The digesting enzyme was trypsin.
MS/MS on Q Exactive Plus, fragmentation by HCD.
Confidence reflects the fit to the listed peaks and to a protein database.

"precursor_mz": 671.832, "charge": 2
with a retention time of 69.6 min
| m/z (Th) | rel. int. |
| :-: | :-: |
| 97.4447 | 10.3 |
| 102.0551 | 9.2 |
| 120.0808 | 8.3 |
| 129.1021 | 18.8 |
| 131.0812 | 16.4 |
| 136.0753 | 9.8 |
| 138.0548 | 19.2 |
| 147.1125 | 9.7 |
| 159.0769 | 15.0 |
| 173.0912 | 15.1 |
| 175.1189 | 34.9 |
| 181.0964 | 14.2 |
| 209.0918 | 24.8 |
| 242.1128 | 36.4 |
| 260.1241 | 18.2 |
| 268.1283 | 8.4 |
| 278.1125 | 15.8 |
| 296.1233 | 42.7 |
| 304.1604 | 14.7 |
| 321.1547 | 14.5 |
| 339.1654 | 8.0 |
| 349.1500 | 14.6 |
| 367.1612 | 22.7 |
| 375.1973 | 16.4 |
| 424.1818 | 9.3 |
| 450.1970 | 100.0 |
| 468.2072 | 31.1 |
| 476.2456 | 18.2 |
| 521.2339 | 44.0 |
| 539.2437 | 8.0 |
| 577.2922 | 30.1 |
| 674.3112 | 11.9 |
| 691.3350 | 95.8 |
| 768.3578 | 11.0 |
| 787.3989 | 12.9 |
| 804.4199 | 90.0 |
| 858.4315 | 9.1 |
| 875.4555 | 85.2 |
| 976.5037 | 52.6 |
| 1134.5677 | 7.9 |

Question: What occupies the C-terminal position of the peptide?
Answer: Arginine, R.

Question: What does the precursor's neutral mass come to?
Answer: 1341.649 Da, where the mass equals 2 times (m/z − 1.00728).

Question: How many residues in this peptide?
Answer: Residue count: 13.

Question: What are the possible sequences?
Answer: [-17.0265]-QPSATALNTTAER
Conf.: very strong

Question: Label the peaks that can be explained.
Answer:
b5-H2O	450.1970
y6	691.3350
y7	804.4199
y8	875.4555
y9	976.5037
b6-H2O	521.2339
b3	296.1233
int(SAT-H2O)	242.1128
y1	175.1189
b5	468.2072
y5	577.2922
b2	209.0918
b4	367.1612
int(SAT)	260.1241
y4	476.2456
y3	375.1973
int(SA-CO)	131.0812
b3-H2O	278.1125
int(AT)	173.0912
int(SA)	159.0769
y2	304.1604
b4-H2O	349.1500
a2	181.0964
y7-NH3	787.3989
y6-NH3	674.3112
Imm-E	102.0551
y8-NH3	858.4315
a3	268.1283
b6	539.2437
a4	339.1654
y11	1134.5677

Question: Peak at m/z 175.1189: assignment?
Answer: m/z 175.1189 is due to y1, that is, the last residue (R), charge 1+.

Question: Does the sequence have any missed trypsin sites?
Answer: Missed cleavages: none.

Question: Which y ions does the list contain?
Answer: y1, y2, y3, y4, y5, y6, y7, y8, y9 and y11.